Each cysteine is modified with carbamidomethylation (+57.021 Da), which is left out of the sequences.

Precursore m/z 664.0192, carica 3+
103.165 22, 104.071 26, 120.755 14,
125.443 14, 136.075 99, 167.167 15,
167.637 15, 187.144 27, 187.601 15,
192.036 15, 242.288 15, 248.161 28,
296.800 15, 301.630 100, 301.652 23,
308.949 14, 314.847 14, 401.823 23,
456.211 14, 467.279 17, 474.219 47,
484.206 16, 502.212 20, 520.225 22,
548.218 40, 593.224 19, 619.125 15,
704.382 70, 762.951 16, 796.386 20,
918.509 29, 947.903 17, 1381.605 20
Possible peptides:
- YPASTIYYLTIDVLETK | strong
PTMs: none
Calculated monoisotopic mass: 1989.0347 Da
Mass error: +0.6 ppm
Share of listed intensity explained: 28%
Bond coverage: 4 of 16
Neutral mass: 1989.036 Da
Stretches of unproven order: Y1-Y7, Y8-L9, T10-I11, D12-E15, T16-K17
Identified fragments:
mz,ion
248.161,y_2
704.382,y_6
918.509,y_8
796.386,b_7
136.075,imm(Y)

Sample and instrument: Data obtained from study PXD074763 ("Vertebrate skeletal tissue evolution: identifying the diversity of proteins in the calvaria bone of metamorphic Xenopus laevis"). Species sampled: Xenopus laevis. Proteins were cut into peptides with trypsin. Note that the instrument was Q Exactive HF-X. Charge deconvolution was applied to those fragments whose charge was readable.